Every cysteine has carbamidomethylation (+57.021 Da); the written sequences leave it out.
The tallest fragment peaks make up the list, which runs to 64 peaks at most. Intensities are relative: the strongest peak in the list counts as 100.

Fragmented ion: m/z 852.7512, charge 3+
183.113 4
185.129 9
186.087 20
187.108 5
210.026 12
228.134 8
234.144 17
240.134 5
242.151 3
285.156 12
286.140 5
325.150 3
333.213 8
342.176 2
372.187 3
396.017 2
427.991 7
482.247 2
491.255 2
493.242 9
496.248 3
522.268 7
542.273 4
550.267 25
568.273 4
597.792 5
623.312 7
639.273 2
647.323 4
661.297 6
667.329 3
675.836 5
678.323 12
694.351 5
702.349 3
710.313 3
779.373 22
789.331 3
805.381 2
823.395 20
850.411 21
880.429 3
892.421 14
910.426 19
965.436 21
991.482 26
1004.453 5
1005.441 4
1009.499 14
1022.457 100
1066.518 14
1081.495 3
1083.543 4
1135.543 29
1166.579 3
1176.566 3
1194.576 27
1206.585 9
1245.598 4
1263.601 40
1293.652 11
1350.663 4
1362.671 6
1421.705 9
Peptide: LAAEHTAESVGQVGALGDATQGCVSK, probability 99%
Calculated monoisotopic mass: 2555.2286 Da | Mass error: +1.2 ppm | Bonds covered: 21 of 25 | Protein's organism: Leishmania tarentolae | Stretches of unproven order: L1-A2, A3-H5, S25-K26
Fragment assignments:
183.113 4 unassigned
185.129 9 b2
186.087 20 int. GQ
187.108 5 int. SV
210.026 12 unassigned
228.134 8 int. QV
234.144 17 y2
240.134 5 unassigned
242.151 3 int. GAL
285.156 12 int. VGQ
286.140 5 int. LGD
325.150 3 unassigned
333.213 8 y3
342.176 2 int. GQVG
372.187 3 int. SVGQ
396.017 2 unassigned
427.991 7 unassigned
482.247 2 unassigned
491.255 2 unassigned
493.242 9 y4
496.248 3 b10-H2O++
522.268 7 b5
542.273 4 unassigned
550.267 25 y5
568.273 4 y11++
597.792 5 b12++
623.312 7 b6
639.273 2 unassigned
647.323 4 b13++
661.297 6 y6-NH3
667.329 3 b14-NH3++
675.836 5 b14++
678.323 12 y6
694.351 5 b7
702.349 3 b15-H2O++
710.313 3 unassigned
779.373 22 y7
789.331 3 unassigned
805.381 2 b8-H2O
823.395 20 b8
850.411 21 y8
880.429 3 b19-H2O++
892.421 14 b9-H2O
910.426 19 b9
965.436 21 y9
991.482 26 b10-H2O
1004.453 5 y10-H2O
1005.441 4 y10-NH3
1009.499 14 b10
1022.457 100 y10
1066.518 14 b11
1081.495 3 unassigned
1083.543 4 unassigned
1135.543 29 y11
1166.579 3 a12
1176.566 3 b12-H2O
1194.576 27 b12
1206.585 9 y12
1245.598 4 y13-H2O
1263.601 40 y13
1293.652 11 b13
1350.663 4 b14
1362.671 6 y14
1421.705 9 b15

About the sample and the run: Organisms in this study: Leishmania tarentolae and Trypanosoma cruzi cruzi. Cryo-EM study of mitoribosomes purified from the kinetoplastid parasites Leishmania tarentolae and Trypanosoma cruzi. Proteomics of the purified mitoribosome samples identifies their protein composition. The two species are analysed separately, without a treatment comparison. The digesting enzyme was trypsin. Instrument: Q Exactive (fragmentation by HCD).